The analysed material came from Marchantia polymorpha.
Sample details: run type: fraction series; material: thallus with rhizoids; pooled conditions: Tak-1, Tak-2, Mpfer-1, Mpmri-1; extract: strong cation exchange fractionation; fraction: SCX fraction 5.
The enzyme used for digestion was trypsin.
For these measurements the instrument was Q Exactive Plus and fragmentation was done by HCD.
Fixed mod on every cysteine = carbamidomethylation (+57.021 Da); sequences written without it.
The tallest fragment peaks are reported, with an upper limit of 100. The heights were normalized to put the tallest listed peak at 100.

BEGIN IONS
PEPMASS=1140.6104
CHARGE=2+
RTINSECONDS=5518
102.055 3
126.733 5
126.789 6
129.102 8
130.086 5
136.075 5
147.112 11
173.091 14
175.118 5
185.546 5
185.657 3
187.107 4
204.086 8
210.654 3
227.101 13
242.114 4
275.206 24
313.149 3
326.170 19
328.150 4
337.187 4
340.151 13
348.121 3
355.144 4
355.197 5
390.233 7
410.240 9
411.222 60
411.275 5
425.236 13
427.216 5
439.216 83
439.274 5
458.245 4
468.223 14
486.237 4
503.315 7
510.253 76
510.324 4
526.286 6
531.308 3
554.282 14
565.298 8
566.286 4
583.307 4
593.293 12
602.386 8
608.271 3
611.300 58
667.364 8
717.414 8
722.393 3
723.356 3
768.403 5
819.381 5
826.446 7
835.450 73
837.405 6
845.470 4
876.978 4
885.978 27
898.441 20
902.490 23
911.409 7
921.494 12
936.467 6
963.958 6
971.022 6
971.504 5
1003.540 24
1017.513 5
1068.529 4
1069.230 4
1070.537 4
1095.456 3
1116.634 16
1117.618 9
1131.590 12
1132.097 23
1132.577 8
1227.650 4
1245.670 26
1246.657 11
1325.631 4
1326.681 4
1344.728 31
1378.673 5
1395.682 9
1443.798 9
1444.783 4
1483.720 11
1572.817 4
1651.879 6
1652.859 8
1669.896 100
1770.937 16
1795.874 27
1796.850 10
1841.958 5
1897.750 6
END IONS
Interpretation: (pyro)-QLDVATPEVVELTGQDVLDKK (90%)
Formula: C100H166N24O36
Calculated mass: 2279.1897 Da
Precursor error: +7.3 ppm
Share of listed intensity explained: 75%
Bond coverage: 17 of 20
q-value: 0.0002
Measured neutral mass: 2279.206 Da
Assignments: {"102.055": "imm E", "129.102": "y_1-H2O", "130.086": "y_1-NH3", "147.112": "y_1", "173.091": "internal-AT", "227.101": "internal-PE", "275.206": "y_2", "326.170": "internal-PEV", "328.150": "internal-TPE", "340.151": "b_3", "390.233": "y_3", "411.222": "a_4", "425.236": "internal-PEVV", "427.216": "internal-TPEV", "439.216": "b_4", "503.315": "y_4", "510.253": "b_5", "554.282": "internal-PEVVE", "583.307": "a_6", "593.293": "b_6-H2O", "602.386": "y_5", "611.300": "b_6", "667.364": "internal-PEVVEL", "717.414": "y_6", "722.393": "y_13 2+", "819.381": "b_8-H2O", "826.446": "y_15-H2O 2+", "835.450": "y_15 2+", "837.405": "b_8", "845.470": "y_7", "876.978": "y_16-H2O 2+", "885.978": "y_16 2+", "902.490": "y_8", "921.494": "y_17 2+", "936.467": "b_9", "971.022": "y_18 2+", "1003.540": "y_9", "1017.513": "b_10-H2O", "1116.634": "y_10", "1131.590": "precursor-H2O 2+", "1132.097": "precursor-NH3 2+", "1227.650": "y_11-H2O", "1245.670": "y_11", "1344.728": "y_12", "1443.798": "y_13", "1651.879": "y_15-H2O", "1652.859": "y_15-NH3", "1669.896": "y_15", "1770.937": "y_16", "1841.958": "y_17"}